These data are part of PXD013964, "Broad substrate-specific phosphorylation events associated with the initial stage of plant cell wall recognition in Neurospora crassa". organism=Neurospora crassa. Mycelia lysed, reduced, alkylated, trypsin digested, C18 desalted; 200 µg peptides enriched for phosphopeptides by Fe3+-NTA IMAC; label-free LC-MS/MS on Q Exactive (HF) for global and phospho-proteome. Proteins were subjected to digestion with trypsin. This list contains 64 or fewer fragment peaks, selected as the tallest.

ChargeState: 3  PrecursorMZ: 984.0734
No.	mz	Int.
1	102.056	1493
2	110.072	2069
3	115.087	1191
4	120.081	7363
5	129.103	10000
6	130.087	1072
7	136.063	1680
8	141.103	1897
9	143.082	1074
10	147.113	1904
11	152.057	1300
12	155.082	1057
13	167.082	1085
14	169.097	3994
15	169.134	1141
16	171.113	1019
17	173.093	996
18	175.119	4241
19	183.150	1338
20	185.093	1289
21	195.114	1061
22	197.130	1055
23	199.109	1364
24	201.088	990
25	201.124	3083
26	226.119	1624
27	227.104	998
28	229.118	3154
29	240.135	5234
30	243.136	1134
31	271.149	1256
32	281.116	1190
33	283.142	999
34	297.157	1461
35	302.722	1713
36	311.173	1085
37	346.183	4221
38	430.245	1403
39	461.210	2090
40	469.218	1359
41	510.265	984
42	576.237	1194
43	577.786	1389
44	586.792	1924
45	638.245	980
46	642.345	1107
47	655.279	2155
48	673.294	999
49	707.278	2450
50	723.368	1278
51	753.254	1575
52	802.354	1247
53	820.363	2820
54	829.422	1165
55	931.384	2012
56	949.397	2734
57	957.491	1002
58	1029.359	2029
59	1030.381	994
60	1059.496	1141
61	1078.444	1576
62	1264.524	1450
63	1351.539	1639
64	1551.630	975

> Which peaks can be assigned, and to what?
175.119 y1 +R, 346.183 y3 +NG, 461.210 y4 +D, 576.237 y5 +D, 707.278 y6 +M, 820.363 y7 +I, 949.397 y8 +E, 1078.444 y9 +E, 1264.524 y11 +GE, 1351.539 y12 +S, 1551.630 y14 +AE, 271.149 b2 +NR, 753.254 b6, 1029.359 b8 +FE, 469.218 b4-H3PO4, 655.279 b6-H3PO4, 802.354 b7-H3PO4, 931.384 b8-H3PO4, 1059.496 b9-H3PO4, 586.792 b10-H3PO4²⁺, 102.056 immonium E, 120.081 immonium F

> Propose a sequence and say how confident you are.
NRS[Phospho]EADFEKLEAESGEEEIMDDNGR
Chance of being right: 0.99

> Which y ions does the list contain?
y1, y3, y4, y5, y6, y7, y8, y9, y11, y12 and y14.

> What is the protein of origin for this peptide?
Protein YOP1 (NCU05521, V5ILG0), residues 324 to 348.

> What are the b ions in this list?
b2, b6 and b8.

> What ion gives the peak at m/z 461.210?
The peak at m/z 461.210 is the ion y4, which here means the last 4 residues (DNGR), charge 1+.